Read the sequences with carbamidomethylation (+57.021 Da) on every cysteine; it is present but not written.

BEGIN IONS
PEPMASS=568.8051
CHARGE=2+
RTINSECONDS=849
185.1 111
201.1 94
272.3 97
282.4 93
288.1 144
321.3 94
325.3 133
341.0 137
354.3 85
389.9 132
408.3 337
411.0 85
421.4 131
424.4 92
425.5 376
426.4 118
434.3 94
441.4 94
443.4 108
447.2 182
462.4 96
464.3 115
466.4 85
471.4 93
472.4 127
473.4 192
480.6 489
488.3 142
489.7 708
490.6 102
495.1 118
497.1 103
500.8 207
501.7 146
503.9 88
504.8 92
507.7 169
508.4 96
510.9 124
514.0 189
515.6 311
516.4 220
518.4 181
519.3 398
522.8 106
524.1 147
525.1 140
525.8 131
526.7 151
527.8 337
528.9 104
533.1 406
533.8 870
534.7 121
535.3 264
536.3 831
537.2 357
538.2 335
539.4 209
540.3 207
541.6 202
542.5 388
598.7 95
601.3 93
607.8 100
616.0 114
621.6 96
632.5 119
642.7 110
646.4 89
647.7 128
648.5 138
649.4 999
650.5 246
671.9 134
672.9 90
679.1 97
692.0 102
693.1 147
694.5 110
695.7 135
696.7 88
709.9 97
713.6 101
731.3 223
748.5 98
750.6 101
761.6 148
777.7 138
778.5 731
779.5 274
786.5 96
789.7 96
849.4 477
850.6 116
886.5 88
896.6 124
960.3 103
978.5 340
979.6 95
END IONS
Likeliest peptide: SAEAELQSK(+8)R(+10) - 0.99
Calculated mass: 1135.5952 Da; Bond coverage: 8 of 9; Protein: Plectin (PLEC, Q15149); Protein positions: 1710-1719; Neutral mass: 1135.596 Da; Order not shown by the fragments: S1-A2
Assignments: 185.1 [y1]; 321.3 [y2]; 408.3 [y3]; 536.3 [y4]; 649.4 [y5]; 778.5 [y6]; 389.9 [y6^2]; 849.4 [y7]; 425.5 [y7^2]; 978.5 [y8]; 489.7 [y8^2]; 288.1 [b3]; 488.3 [b5]; 601.3 [b6]; 519.3 [y4-NH3]; 537.2 [y4 13C]; 650.5 [y5 13C]; 779.5 [y6 13C]; 850.6 [y7 13C]; 979.6 [y8 13C]

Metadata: The sample was sourced from Homo sapiens. The sample: strain: RPE-1; material: cell lysate; extract: GFP nanotrap immunoprecipitation; silac channels: GFP (light), GFP-SNX3 (medium), GFP-SNX12 (heavy). The digestion used trypsin. How were the spectra acquired? On LTQ Orbitrap Velos, using CID. Fragment masses are of low resolution, good to about 0.5 m/z.